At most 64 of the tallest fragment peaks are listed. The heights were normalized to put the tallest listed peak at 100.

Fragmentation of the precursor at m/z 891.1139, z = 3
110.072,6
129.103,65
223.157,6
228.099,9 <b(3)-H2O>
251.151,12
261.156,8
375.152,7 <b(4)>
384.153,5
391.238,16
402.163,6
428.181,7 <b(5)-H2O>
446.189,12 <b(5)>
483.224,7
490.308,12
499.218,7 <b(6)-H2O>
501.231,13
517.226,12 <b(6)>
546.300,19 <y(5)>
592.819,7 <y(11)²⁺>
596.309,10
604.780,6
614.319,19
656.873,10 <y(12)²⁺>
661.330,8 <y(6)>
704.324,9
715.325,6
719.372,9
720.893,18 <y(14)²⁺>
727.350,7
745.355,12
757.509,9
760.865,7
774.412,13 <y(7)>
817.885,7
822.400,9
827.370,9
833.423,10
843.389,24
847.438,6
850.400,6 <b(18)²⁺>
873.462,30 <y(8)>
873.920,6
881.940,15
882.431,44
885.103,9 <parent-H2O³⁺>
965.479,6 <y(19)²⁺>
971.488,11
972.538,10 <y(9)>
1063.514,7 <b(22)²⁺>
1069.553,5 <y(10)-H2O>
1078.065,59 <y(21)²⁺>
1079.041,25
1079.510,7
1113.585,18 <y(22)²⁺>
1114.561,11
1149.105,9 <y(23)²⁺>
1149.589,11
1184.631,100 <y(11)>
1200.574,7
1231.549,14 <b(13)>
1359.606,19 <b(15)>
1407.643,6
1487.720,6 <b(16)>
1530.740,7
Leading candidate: SSAEAAPKSDTADGAKPDVVIDAQATR
Confidence: 0.90
Runners-up: none close
Molecular formula: C110H183N33O44; Calculated monoisotopic mass: 2670.3097 Da; Precursor error: +3.8 ppm; Cleavages seen: 12 of 26; Source protein: Sec-independent protein translocase protein TatB homolog (tatB, Q72D87); Protein positions: 84-110; Order taken from the database: S1-E4, P7-K8, S9-D13, G14-A15, P17-D18, A23-R27

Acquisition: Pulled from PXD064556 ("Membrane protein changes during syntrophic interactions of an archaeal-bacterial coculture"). Organisms in this study: Nitratidesulfovibrio vulgaris str. Hildenborough and Methanococcus maripaludis S2. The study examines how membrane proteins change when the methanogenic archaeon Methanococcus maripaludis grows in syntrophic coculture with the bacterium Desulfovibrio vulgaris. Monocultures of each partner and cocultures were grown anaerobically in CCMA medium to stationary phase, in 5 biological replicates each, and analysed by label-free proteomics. Sample details: material: whole cells; medium: CCMA medium, anaerobic, 37 °C; time: stationary phase. Proteins were proteolysed with trypsin. Fragmentation: HCD; instrument: Orbitrap Exploris 480.